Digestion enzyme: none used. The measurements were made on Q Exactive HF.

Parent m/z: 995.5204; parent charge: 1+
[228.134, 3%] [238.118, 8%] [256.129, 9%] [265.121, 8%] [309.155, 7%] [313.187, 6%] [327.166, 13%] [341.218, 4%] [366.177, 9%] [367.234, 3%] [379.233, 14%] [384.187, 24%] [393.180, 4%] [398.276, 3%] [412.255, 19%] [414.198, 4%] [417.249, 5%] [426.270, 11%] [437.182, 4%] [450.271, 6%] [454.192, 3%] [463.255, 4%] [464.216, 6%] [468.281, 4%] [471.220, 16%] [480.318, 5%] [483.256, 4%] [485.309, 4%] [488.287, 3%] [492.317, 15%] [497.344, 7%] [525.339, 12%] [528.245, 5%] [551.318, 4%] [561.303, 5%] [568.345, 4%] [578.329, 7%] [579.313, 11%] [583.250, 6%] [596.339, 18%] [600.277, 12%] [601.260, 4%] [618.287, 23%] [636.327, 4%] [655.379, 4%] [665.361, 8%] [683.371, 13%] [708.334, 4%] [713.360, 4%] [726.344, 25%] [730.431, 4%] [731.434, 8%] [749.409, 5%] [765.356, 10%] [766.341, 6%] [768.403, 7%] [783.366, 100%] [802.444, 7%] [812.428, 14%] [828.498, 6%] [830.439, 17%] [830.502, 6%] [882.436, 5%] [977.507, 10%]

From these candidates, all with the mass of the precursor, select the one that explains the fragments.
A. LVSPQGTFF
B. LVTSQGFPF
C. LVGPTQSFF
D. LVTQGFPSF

Candidate C: LVGPTQSFF.

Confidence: 99%
Labelled peaks: 528.245 y4; 726.344 y6; 783.366 y7; 882.436 y8; 367.234 b4; 468.281 b5; 596.339 b6; 683.371 b7; 830.439 b8; 708.334 y6-H2O; 765.356 y7-H2O; 766.341 y7-NH3; 450.271 b5-H2O; 578.329 b6-H2O; 579.313 b6-NH3; 665.361 b7-H2O; 812.428 b8-H2O; 568.345 a6; 655.379 a7; 802.444 a8; 977.507 prec-H2O; 238.118 int GPT-H2O; 256.129 int GPT; 309.155 int PTQ-H2O; 327.166 int PTQ; 384.187 int GPTQ; 414.198 int PTQS; 464.216 int TQSF